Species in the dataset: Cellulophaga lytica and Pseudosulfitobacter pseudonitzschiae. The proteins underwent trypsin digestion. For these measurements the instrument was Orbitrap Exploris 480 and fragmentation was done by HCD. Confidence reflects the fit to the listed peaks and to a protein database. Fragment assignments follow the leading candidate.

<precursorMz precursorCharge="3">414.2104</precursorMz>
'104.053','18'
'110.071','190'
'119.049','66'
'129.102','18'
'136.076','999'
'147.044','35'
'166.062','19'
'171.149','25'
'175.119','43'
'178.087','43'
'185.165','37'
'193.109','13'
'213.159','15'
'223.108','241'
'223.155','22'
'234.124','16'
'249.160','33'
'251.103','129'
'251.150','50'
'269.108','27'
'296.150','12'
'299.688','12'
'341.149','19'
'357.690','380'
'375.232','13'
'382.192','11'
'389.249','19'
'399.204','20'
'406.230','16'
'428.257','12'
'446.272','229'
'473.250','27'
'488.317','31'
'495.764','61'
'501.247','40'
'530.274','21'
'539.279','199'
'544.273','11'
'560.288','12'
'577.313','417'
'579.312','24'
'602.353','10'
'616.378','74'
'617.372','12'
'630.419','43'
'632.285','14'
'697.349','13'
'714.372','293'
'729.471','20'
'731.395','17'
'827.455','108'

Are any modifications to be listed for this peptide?
No, none.

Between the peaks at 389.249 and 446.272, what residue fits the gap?
A residue mass of 57.021, that of glycine (G), matches the observed gap of 57.023.

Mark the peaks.
175.119: y1 +R
389.249: y3 +TL
446.272: y4 +G
577.313: y5 +M
714.372: y6 +H
357.690: y6++
827.455: y7 +L
495.764: y8++ +Y
539.279: y9++ +S
251.103: b2 +YS
428.257: y4-H2O
560.288: y5-NH3
697.349: y6-NH3
530.274: y9-H2O++
223.108: a2
223.155: internal-LH-CO
251.150: internal-LH
269.108: internal-HM
382.192: internal-LHM
501.247: internal-SYLH
104.053: immonium M
110.071: immonium H
136.076: immonium Y

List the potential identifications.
{"YSYLHMGTLR": "99%"}